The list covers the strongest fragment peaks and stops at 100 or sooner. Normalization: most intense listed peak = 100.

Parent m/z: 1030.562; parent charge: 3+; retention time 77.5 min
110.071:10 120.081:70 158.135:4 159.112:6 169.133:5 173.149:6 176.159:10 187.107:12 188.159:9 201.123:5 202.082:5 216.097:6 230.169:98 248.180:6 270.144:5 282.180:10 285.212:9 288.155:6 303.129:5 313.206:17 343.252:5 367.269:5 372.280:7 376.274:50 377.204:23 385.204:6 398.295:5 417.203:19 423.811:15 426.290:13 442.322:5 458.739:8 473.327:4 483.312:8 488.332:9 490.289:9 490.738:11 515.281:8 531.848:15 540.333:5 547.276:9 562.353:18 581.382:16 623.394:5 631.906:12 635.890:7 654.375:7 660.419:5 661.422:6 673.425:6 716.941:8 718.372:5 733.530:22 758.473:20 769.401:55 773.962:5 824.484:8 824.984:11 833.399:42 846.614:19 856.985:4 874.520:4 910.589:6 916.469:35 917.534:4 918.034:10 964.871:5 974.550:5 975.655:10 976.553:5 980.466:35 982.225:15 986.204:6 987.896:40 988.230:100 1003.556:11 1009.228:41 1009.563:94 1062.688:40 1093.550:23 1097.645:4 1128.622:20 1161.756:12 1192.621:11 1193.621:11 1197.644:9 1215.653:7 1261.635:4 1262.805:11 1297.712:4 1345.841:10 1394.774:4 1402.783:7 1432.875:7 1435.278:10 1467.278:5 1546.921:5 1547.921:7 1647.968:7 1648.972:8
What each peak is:
120.08 → imm(F)
230.17 → tag ion
270.14 → internal SVT-H2O
288.16 → internal SVT
303.13 → internal TNS
367.27 → y2^2
376.27 → y1
377.20 → b1
423.81 → y3^2
426.29 → b2-CH4SO
483.31 → b3-CH4SO
488.33 → y4^2
490.29 → b2
531.85 → y5^2
540.33 → b4-CH4SO
581.38 → y6^2
623.39 → y7-NH3^2
631.91 → y7^2
654.38 → b5-CH4SO
718.37 → b5
733.53 → y2
769.40 → b6-CH4SO
833.40 → b6
846.61 → y3
916.47 → b7-CH4SO
975.66 → y4
980.47 → b7
1009.23 → precursor-CH4SO^3
1009.56 → precursor-CH4SO^3 13C
1062.69 → y5
1093.55 → b8
1128.62 → b9-CH4SO
1161.76 → y6
1192.62 → b9
1193.62 → b9 13C
1215.65 → b10-CH4SO
1261.64 → b10-H2O
1262.81 → y7
1345.84 → y8-CH4SO
1432.88 → y9-CH4SO
1546.92 → y10-CH4SO
1547.92 → y10-CH4SO 13C
1647.97 → y11-CH4SO
1648.97 → y11-CH4SO 13C
Call: [TMT6plex]-M[Oxidation]LGGNDFLVSVTNSM[Oxidation]TVSELK[TMT6plex]K[TMT6plex]
Reliability: 99%
Other possibilities: none
Mods: a TMT 6/10/11-plex tag on the N-terminus, oxidation on M1, oxidation on M15, a TMT 6/10/11-plex tag on K21 and a TMT 6/10/11-plex tag on K22; Calculated mass: 3088.6757 Da; Intensity explained: 62%; Bonds covered: 14 of 21; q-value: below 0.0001; Source protein: Ubiquitin-like protein ISG15 (Isg15, Q64339); Organism: Mus musculus; Observed mass: 3088.664 Da; Order not fixed by the main ion series: G3-N5, S10-M15

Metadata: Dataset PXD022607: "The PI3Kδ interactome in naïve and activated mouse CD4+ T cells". Sample origin: Mus musculus. Sample details: material: CD4+ T cell blasts; extract: streptavidin affinity purification; mixed: p110δ-AviTag vs control pull-down, unstimulated vs TCR-stimulated. The proteins had been digested by trypsin. Fragmentation was carried out by HCD, with Q Exactive Plus as the instrument.